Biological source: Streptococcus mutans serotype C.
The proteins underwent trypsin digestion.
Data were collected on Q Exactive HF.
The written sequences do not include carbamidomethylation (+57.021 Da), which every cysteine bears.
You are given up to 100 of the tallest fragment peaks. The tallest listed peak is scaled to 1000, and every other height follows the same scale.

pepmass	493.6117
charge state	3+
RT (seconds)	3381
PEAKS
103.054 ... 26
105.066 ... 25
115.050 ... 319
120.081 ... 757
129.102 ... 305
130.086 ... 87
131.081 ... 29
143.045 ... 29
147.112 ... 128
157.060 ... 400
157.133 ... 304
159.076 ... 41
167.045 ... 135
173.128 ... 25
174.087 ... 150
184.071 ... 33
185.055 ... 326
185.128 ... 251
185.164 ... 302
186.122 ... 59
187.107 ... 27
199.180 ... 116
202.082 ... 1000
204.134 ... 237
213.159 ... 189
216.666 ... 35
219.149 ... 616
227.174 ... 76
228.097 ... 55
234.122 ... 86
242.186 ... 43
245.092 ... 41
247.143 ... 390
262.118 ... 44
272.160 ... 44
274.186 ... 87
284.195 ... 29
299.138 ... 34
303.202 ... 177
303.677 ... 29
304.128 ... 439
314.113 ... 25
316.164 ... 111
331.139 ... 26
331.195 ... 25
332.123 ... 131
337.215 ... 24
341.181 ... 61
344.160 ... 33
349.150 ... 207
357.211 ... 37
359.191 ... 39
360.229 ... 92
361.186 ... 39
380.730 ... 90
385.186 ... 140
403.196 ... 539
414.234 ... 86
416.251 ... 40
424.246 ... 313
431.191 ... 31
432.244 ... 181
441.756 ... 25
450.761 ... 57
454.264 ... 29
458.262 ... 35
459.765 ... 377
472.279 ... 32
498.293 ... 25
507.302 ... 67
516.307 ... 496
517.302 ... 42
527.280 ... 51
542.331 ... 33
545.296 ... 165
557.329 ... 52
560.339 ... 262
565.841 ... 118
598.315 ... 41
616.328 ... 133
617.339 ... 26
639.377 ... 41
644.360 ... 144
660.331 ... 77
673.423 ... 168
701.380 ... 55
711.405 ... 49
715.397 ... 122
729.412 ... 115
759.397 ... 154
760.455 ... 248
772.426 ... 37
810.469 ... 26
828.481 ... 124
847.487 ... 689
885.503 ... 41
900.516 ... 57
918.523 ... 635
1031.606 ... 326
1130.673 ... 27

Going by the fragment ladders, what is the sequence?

The neutral mass calculated from the precursor m/z 493.6117 and charge 3+ is 1477.813 Da.

y series, C-terminal end first, starting from the mass of water plus a proton (19.018):
y1 147.112: +128.094 = K
y2 204.134: +57.022 = G
y3 303.202: +99.068 = V
y4 432.244: +129.042 = E
y5 560.339: +128.095 = K
y6 673.423: +113.084 = L/I
y7 760.455: +87.032 = S
y8 847.487: +87.032 = S
y9 918.523: +71.036 = A
y10 1031.606: +113.083 = L/I
y11 1130.673: +99.067 = V
Final y -> MH+: 348.15 = a gap, not read here

b series | from N-terminus | start H+ (1.007):
b2 202.082: +201.075 = a gap (could be N + S, in either order)
b3 349.150: +147.068 = F

These steps get as far as (201.075 Da)FVLASSLKEVGK, leaving the gaps open. Any L could be I.

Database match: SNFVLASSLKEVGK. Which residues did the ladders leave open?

201.075 Da is SN, whose residues add up to 201.075.
The whole peptide comes to 1477.814 Da, against 1477.813 measured.

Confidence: confident
Annotated peaks: y1 = 147.112, y2 = 204.134, y3 = 303.202, y4 = 432.244, y5 = 560.339, y6 = 673.423, y6^2 = 337.215, y7 = 760.455, y7^2 = 380.730, y8 = 847.487, y8^2 = 424.246, y9 = 918.523, y9^2 = 459.765, y10 = 1031.606, y10^2 = 516.307, y11 = 1130.673, y11^2 = 565.841, y12^2 = 639.377, b2 = 202.082, b3 = 349.150, y1-H2O = 129.102, y1-NH3 = 130.086, y2-H2O = 186.122, y2-NH3 = 187.107, y4-H2O = 414.234, y5-H2O = 542.331, y5-NH3^2 = 272.160, y9-H2O = 900.516, y9-H2O^2 = 450.761, y10-H2O^2 = 507.302, y11-NH3^2 = 557.329, b2-H2O = 184.071, b2-NH3 = 185.055, b3-H2O = 331.139, b3-NH3 = 332.123, b4-NH3 = 431.191, a2 = 174.087, internal-AS-CO = 131.081, internal-LA-CO = 157.133, internal-AS = 159.076, internal-LA = 185.128, internal-VL-CO = 185.164, internal-VL = 213.159, internal-FV-CO = 219.149, internal-NF-CO = 234.122, internal-LK = 242.186, internal-FV = 247.143, internal-NF = 262.118, internal-VLA = 284.195, internal-KEV = 357.211, internal-LASS = 359.191, internal-FVL = 360.229, internal-NFV = 361.186, internal-SSLK = 416.251, internal-SLKE = 458.262, Imm-F = 120.081